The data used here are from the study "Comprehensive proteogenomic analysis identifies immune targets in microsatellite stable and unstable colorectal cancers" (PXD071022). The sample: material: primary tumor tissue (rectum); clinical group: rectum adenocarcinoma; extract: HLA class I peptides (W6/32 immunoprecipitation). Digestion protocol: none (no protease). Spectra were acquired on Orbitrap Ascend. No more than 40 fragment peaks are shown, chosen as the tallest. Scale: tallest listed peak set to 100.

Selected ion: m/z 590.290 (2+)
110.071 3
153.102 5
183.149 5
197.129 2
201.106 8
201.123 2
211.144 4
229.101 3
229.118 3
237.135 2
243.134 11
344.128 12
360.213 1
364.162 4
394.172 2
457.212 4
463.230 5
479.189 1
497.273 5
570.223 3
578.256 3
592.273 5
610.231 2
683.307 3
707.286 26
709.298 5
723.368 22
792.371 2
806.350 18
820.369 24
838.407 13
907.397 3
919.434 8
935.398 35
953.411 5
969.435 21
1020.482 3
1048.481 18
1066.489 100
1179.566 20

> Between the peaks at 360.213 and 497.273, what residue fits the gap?
The gap is 137.060, which matches histidine (H), residue mass 137.059.

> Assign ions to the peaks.
y3 (360.213), y4 (497.273), y6 (723.368), y8 (969.435), y9 (1066.489), b2 (211.144), b4 (457.212), b6 (683.307), b7 (820.369), b8 (919.434), b9 (1048.481), y2-18 (243.134), a2 (183.149), a7 (792.371), a9 (1020.482), prec (1179.566), internal-PM-28 (201.106), internal-VE-28 (201.123), internal-PM (229.101), internal-VE (229.118), internal-HV (237.135), internal-PMD (344.128), internal-PEH (364.162), internal-PEHV (463.230), internal-DPEH (479.189), internal-PMDPE (570.223), internal-PEHVE (592.273), internal-PMDPEH (707.286), Imm-H (110.071)

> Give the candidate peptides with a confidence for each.
* IPMDPEHVEL 99%

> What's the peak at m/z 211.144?
m/z 211.144 represents b2, namely the first 2 residues (IP), charge 1+.